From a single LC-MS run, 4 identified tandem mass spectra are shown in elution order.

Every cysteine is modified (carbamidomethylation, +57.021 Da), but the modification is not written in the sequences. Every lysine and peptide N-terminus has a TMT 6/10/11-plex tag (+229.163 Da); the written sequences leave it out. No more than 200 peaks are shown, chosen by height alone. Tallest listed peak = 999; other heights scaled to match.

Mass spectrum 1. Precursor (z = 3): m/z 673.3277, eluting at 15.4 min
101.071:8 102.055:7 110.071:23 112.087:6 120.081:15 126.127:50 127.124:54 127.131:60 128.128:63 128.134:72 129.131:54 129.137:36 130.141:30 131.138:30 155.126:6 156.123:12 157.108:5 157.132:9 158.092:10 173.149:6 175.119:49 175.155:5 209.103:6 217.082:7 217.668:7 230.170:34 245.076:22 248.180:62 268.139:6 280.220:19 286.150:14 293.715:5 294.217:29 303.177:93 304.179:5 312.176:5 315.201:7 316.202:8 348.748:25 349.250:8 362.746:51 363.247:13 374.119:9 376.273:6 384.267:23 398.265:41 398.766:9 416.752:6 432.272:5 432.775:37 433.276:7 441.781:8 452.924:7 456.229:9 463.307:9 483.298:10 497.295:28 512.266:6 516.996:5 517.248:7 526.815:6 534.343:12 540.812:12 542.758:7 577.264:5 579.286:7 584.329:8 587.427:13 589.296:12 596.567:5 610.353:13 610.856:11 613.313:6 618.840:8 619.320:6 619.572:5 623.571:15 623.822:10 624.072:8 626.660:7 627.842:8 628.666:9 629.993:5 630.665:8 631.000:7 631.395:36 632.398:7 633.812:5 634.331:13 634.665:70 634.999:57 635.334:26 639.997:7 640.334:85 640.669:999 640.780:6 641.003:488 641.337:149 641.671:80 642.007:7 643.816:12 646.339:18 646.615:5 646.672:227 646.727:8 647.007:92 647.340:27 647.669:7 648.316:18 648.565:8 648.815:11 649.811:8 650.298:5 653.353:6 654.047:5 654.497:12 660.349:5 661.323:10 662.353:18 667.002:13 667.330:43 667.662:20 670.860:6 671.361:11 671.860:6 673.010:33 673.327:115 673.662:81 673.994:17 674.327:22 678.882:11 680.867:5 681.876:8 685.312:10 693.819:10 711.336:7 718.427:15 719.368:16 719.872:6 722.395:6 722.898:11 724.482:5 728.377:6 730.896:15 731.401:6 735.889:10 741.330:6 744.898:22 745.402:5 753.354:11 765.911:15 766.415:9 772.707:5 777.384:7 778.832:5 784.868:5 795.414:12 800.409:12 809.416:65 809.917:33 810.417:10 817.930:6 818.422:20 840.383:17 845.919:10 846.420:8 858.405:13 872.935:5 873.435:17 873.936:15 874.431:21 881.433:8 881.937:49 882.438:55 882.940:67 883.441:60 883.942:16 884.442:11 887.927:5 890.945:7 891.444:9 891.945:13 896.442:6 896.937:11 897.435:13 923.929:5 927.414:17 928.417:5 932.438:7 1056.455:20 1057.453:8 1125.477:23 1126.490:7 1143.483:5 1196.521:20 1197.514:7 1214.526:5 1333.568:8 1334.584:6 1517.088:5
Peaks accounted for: 175.119 y1 +R | 303.177 y2 +Q | 579.286 y4 +FE | 753.354 y6 +SS | 840.383 y7 +S | 927.414 y8 +S | 1056.455 y9 +E | 587.427 b1 +K | 294.217 b1 2+ | 724.482 b2 +H | 362.746 b2 2+ | 398.265 b3 2+ +A | 858.405 b11 2+ | 157.108 y1-H2O | 158.092 y1-NH3 | 286.150 y2-NH3 | 1125.477 y10-H3PO4 | 1196.521 y11-H3PO4 | 1333.568 y12-H3PO4 | 432.775 b4-H3PO4 2+ | 497.295 b5-H3PO4 2+ | 540.812 b6-H3PO4 2+ | 584.329 b7-H3PO4 2+ | 627.842 b8-H3PO4 2+ | 671.361 b9-H3PO4 2+ | 744.898 b10-H3PO4 2+ | 809.416 b11-H3PO4 2+ | 640.669 precursor-H3PO4 3+ | 667.330 precursor-H2O 3+ | 673.327 precursor 3+ | 209.103 internal-HA | 217.082 internal-ES | 101.071 Q immonium | 102.055 E immonium | 110.071 H immonium | 112.087 R-NH3 immonium | 120.081 F immonium | 230.170 whole tag | 126.127 reporter | 127.124 reporter | 127.131 reporter | 128.128 reporter | 128.134 reporter | 129.131 reporter | 129.137 reporter | 130.141 reporter | 131.138 reporter | 304.179 y2 M+1 | 363.247 b2 2+ M+1 | 398.766 b3 2+ M+1 | 433.276 b4-H3PO4 2+ M+1 | 641.003 precursor-H3PO4 3+ M+1 | 641.337 precursor-H3PO4 3+ M+2 | 641.671 precursor-H3PO4 3+ M+3 | 667.662 precursor-H2O 3+ M+1 | 671.860 b9-H3PO4 2+ M+1 | 673.662 precursor 3+ M+1 | 673.994 precursor 3+ M+2 | 674.327 precursor 3+ M+3 | 745.402 b10-H3PO4 2+ M+1 | 809.917 b11-H3PO4 2+ M+1 | 810.417 b11-H3PO4 2+ M+2 | 928.417 y8 M+1 | 1057.453 y9 M+1
Proposed peptide: KHAS(+79.97)ESSSSFEQR
Est. probability: 99%

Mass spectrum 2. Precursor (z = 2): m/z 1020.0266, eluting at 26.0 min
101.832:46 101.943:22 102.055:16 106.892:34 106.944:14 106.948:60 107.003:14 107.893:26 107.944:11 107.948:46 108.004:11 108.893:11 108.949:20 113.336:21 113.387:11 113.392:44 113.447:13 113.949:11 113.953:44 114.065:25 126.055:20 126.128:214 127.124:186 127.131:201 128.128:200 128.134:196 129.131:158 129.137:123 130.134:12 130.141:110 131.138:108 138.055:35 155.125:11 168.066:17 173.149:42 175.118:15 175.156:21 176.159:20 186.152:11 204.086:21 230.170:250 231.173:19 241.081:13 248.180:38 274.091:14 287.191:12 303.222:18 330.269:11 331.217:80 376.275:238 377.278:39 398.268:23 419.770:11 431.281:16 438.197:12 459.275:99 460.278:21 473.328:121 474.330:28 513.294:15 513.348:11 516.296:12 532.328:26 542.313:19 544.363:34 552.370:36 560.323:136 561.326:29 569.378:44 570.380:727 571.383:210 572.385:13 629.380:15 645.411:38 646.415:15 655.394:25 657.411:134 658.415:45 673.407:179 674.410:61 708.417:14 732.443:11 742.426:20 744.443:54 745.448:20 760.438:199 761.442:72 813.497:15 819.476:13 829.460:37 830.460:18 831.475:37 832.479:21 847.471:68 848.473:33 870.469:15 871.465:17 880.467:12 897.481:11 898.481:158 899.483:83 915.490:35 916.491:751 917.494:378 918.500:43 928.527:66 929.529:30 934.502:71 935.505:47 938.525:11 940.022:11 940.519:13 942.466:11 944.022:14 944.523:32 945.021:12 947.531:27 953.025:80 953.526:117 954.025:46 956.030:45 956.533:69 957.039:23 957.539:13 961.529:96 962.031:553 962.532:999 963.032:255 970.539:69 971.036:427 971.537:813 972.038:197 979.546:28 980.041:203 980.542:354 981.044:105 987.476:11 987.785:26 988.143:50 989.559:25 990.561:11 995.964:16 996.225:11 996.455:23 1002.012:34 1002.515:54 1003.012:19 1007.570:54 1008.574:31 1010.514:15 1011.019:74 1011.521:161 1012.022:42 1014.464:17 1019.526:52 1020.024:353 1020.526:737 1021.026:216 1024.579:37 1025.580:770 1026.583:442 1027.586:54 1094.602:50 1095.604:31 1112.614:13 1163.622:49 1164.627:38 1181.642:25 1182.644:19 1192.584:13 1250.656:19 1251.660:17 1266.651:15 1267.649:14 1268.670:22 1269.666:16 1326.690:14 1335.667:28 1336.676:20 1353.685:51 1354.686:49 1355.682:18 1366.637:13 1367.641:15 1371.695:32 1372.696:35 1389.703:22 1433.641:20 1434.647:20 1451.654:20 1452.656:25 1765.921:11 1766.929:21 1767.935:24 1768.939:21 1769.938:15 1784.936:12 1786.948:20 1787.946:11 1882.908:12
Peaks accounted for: 376.275 y1 +K | 473.328 y2 +P | 570.380 y3 +P | 657.411 y4 +S | 744.443 y5 +S | 831.475 y6 +S | 928.527 y7 +P | 1025.580 y8 +P | 513.294 y8 2+ | 1192.584 y9 +S(+79.97) | 1366.637 y11 +SS | 331.217 b1 +T | 459.275 b2 +Q | 560.323 b3 +T | 673.407 b4 +L | 760.438 b5 +S | 847.471 b6 +S | 1014.464 b7 +S(+79.97) | 552.370 y3-H2O | 1007.570 y8-H2O | 1094.602 y9-H3PO4 | 1181.642 y10-H3PO4 | 1268.670 y11-H3PO4 | 542.313 b3-H2O | 655.394 b4-H2O | 742.426 b5-H2O | 829.460 b6-H2O | 916.491 b7-H3PO4 | 996.455 b7-H2O | 1371.695 b12-H3PO4 | 1451.654 b12-H2O | 303.222 a1 | 431.281 a2 | 532.328 a3 | 645.411 a4 | 732.443 a5 | 819.476 a6 | 971.036 precursor-H3PO4 2+ | 1011.019 precursor-H2O 2+ | 1020.024 precursor 2+ | 230.170 whole tag | 126.128 reporter | 127.124 reporter | 127.131 reporter | 128.128 reporter | 128.134 reporter | 129.131 reporter | 129.137 reporter | 130.134 reporter | 130.141 reporter | 131.138 reporter | 231.173 whole tag M+1 | 377.278 y1 M+1 | 460.278 b2 M+1 | 474.330 y2 M+1 | 561.326 b3 M+1 | 571.383 y3 M+1 | 572.385 y3 M+2 | 646.415 a4 M+1 | 658.415 y4 M+1 | 674.410 b4 M+1 | 745.448 y5 M+1 | 761.442 b5 M+1 | 830.460 b6-H2O M+1 | 832.479 y6 M+1 | 848.473 b6 M+1 | 917.494 b7-H3PO4 M+1 | 918.500 b7-H3PO4 M+2 | 929.529 y7 M+1 | 971.537 precursor-H3PO4 2+ M+1 | 972.038 precursor-H3PO4 2+ M+2 | 1008.574 y8-H2O M+1 | 1011.521 precursor-H2O 2+ M+1 | 1012.022 precursor-H2O 2+ M+2 | 1020.526 precursor 2+ M+1 | 1021.026 precursor 2+ M+2 | 1026.583 y8 M+1 | 1027.586 y8 M+2 | 1095.604 y9-H3PO4 M+1 | 1182.644 y10-H3PO4 M+1 | 1269.666 y11-H3PO4 M+1 | 1367.641 y11 M+1 | 1372.696 b12-H3PO4 M+1 | 1452.656 b12-H2O M+1
Proposed peptide: TQTLSSS(+79.97)PPSSSPPK
Est. probability: 99%

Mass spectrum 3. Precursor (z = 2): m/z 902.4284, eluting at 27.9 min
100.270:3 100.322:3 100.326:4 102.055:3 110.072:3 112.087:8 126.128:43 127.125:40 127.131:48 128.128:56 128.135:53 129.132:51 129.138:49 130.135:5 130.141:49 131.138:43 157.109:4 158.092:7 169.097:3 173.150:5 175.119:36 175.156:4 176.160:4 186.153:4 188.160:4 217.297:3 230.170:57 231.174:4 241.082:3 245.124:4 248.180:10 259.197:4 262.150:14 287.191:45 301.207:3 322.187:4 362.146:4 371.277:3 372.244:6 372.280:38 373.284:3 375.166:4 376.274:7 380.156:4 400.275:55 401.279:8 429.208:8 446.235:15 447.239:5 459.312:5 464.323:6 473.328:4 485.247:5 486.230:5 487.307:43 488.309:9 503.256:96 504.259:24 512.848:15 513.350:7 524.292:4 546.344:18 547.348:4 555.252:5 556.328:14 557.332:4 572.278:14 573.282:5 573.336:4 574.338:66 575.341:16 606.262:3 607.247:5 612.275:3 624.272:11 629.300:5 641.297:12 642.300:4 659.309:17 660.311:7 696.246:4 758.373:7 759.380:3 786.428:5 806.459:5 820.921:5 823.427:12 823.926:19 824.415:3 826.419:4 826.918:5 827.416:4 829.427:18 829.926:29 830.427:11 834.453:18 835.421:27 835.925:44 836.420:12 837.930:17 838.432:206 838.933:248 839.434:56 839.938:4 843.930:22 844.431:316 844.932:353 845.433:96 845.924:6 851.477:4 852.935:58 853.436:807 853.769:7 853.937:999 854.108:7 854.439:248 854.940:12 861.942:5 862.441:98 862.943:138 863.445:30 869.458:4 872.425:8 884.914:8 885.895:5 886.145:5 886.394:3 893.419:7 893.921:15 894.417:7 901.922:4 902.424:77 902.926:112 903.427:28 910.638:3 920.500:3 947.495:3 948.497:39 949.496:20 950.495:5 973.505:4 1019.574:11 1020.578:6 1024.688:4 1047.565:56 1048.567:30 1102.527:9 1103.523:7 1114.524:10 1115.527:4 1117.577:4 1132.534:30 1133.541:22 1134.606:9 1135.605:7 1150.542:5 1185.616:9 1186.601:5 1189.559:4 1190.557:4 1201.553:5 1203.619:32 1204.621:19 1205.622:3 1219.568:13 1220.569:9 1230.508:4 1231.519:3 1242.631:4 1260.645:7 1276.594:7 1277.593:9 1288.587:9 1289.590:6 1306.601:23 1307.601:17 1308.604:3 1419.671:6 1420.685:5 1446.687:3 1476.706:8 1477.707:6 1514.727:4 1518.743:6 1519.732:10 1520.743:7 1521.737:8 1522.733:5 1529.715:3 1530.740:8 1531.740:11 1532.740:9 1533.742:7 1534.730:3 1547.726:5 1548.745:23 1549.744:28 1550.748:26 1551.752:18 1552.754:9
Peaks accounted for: 175.119 y1 +R | 262.150 y2 +S | 446.235 y4 +PS | 503.256 y5 +G | 1230.508 y11 | 287.191 b1 +G | 400.275 b2 +I | 487.307 b3 +S | 574.338 b4 +S | 834.453 b6 +PY | 948.497 b7 +N | 1047.565 b8 +V | 1134.606 b9 +S | 157.109 y1-H2O | 158.092 y1-NH3 | 245.124 y2-NH3 | 429.208 y4-NH3 | 485.247 y5-H2O | 486.230 y5-NH3 | 572.278 y6-H3PO4 | 659.309 y7-H3PO4 | 758.373 y8-H3PO4 | 872.425 y9-H3PO4 | 1132.534 y11-H3PO4 | 607.247 y11-NH3 2+ | 1219.568 y12-H3PO4 | 1306.601 y13-H3PO4 | 1419.671 y14-H3PO4 | 556.328 b4-H2O | 1117.577 b9-NH3 | 1203.619 b10-H3PO4 | 1260.645 b11-H3PO4 | 259.197 a1 | 372.280 a2 | 459.312 a3 | 546.344 a4 | 806.459 a6 | 920.500 a7 | 1019.574 a8 | 853.436 precursor-H3PO4 2+ | 893.419 precursor-H2O 2+ | 902.424 precursor 2+ | 375.166 internal-PYN | 112.087 R-NH3 immonium | 230.170 whole tag | 126.128 reporter | 127.125 reporter | 127.131 reporter | 128.128 reporter | 128.135 reporter | 129.132 reporter | 129.138 reporter | 130.135 reporter | 130.141 reporter | 131.138 reporter | 231.174 whole tag M+1 | 373.284 a2 M+1 | 401.279 b2 M+1 | 447.239 y4 M+1 | 488.309 b3 M+1 | 504.259 y5 M+1 | 547.348 a4 M+1 | 557.332 b4-H2O M+1 | 573.282 y6-H3PO4 M+1 | 575.341 b4 M+1 | 660.311 y7-H3PO4 M+1 | 759.380 y8-H3PO4 M+1 | 853.937 precursor-H3PO4 2+ M+1 | 854.439 precursor-H3PO4 2+ M+2 | 854.940 precursor-H3PO4 2+ M+3 | 902.926 precursor 2+ M+1 | 903.427 precursor 2+ M+2 | 949.496 b7 M+1 | 950.495 b7 M+2 | 1020.578 a8 M+1 | 1048.567 b8 M+1 | 1133.541 y11-H3PO4 M+1 | 1135.605 b9 M+1 | 1204.621 b10-H3PO4 M+1 | 1205.622 b10-H3PO4 M+2 | 1220.569 y12-H3PO4 M+1 | 1231.519 y11 M+1 | 1307.601 y13-H3PO4 M+1 | 1308.604 y13-H3PO4 M+2 | 1420.685 y14-H3PO4 M+1
Proposed peptide: GISSPYNVSS(+79.97)GPSSR
Est. probability: 85%
Close rivals: GISSPYNVS(+79.97)SGPSSR (prob. 15%)

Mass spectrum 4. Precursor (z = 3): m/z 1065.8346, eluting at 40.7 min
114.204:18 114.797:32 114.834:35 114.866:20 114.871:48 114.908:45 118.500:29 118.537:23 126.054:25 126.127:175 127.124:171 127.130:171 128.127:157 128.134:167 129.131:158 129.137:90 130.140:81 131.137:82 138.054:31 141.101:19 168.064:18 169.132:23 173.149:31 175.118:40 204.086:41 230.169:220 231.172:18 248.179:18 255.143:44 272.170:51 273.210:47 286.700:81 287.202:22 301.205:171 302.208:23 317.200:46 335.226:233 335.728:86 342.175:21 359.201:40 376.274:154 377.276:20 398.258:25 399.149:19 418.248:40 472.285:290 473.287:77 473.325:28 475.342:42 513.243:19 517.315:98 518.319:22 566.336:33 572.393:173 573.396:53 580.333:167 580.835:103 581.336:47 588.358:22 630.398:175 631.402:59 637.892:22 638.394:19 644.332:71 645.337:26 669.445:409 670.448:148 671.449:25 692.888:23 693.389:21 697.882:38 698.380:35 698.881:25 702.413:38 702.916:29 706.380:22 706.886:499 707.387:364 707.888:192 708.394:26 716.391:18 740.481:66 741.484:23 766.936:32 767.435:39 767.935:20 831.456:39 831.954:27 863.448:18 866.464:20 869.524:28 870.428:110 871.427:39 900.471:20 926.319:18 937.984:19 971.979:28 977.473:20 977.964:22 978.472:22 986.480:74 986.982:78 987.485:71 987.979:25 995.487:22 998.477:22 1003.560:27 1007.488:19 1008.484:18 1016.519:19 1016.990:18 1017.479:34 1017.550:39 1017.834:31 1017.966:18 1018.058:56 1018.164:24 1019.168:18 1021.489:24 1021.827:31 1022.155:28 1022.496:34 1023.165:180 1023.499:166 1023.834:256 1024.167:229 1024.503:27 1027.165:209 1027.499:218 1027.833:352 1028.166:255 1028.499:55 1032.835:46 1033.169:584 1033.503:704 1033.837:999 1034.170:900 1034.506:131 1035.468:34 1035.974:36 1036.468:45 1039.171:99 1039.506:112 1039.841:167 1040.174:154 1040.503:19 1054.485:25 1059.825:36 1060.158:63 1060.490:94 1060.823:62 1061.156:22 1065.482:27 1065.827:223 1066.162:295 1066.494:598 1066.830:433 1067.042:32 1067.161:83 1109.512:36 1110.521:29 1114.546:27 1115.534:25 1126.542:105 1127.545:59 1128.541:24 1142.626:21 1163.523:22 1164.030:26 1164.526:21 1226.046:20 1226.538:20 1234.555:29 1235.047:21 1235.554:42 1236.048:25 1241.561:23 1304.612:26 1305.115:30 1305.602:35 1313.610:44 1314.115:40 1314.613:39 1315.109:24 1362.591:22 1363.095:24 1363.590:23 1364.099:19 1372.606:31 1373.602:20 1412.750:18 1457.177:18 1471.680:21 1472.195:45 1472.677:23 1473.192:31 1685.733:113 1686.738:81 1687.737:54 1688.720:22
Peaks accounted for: 175.118 y1 +R | 272.170 y2 +P | 359.201 y3 +S | 472.285 y4 +I | 644.332 y6 +GD | 870.428 y8 +PE | 998.477 y9 +Q | 1126.542 y10 +Q | 1241.561 y11 +D | 1372.606 y12 +M | 1685.733 y15 +PSE | 317.200 b1 +S | 418.248 b2 +T | 517.315 b3 +V | 630.398 b4 +L | 1003.560 b7 +PFE | 580.333 b8 2+ +R | 1035.468 b16 2+ | 1163.523 b18 2+ +QQ | 1362.591 b22 2+ | 255.143 y2-NH3 | 342.175 y3-NH3 | 1109.512 y10-NH3 | 1234.555 y22-H3PO4 2+ | 1142.626 b8-NH3 | 706.886 b11-H3PO4 2+ | 863.448 b14-H3PO4 2+ | 986.480 b16-H3PO4 2+ | 1114.546 b18-H3PO4 2+ | 1313.610 b22-H3PO4 2+ | 1033.169 precursor-H3PO4 3+ | 1059.825 precursor-H2O 3+ | 1065.827 precursor 3+ | 399.149 internal-PEGD | 230.169 whole tag | 126.127 reporter | 127.124 reporter | 127.130 reporter | 128.127 reporter | 128.134 reporter | 129.131 reporter | 129.137 reporter | 130.140 reporter | 131.137 reporter | 231.172 whole tag M+1 | 473.287 y4 M+1 | 518.319 b3 M+1 | 580.835 b8 2+ M+1 | 581.336 b8 2+ M+2 | 631.402 b4 M+1 | 645.337 y6 M+1 | 707.387 b11-H3PO4 2+ M+1 | 707.888 b11-H3PO4 2+ M+2 | 708.394 b11-H3PO4 2+ M+3 | 871.427 y8 M+1 | 986.982 b16-H3PO4 2+ M+1 | 987.485 b16-H3PO4 2+ M+2 | 987.979 b16-H3PO4 2+ M+3 | 1033.503 precursor-H3PO4 3+ M+1 | 1033.837 precursor-H3PO4 3+ M+2 | 1034.170 precursor-H3PO4 3+ M+3 | 1035.974 b16 2+ M+1 | 1036.468 b16 2+ M+2 | 1060.158 precursor-H2O 3+ M+1 | 1060.490 precursor-H2O 3+ M+2 | 1060.823 precursor-H2O 3+ M+3 | 1066.162 precursor 3+ M+1 | 1066.494 precursor 3+ M+2 | 1066.830 precursor 3+ M+3 | 1110.521 y10-NH3 M+1 | 1127.545 y10 M+1 | 1128.541 y10 M+2 | 1164.030 b18 2+ M+1 | 1164.526 b18 2+ M+2 | 1235.047 y22-H3PO4 2+ M+1 | 1235.554 y22-H3PO4 2+ M+2 | 1236.048 y22-H3PO4 2+ M+3 | 1314.115 b22-H3PO4 2+ M+1 | 1314.613 b22-H3PO4 2+ M+2 | 1315.109 b22-H3PO4 2+ M+3 | 1363.095 b22 2+ M+1 | 1363.590 b22 2+ M+2 | 1364.099 b22 2+ M+3 | 1373.602 y12 M+1 | 1686.738 y15 M+1 | 1687.737 y15 M+2
Proposed peptide: STVLPFERPSS(+79.97)PSEMDQQPEGDISPR
Est. probability: 90%
Close rivals: STVLPFERPS(+79.97)SPSEMDQQPEGDISPR (prob. 5%)

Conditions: This one is from Danio rerio. The sample: material: liver; extract: IMAC phosphopeptide enrichment; tmt mix: wild type and elovl6 knockout livers. The protein sample was treated with trypsin for digestion. MS/MS on Q Exactive Plus, fragmentation by HCD.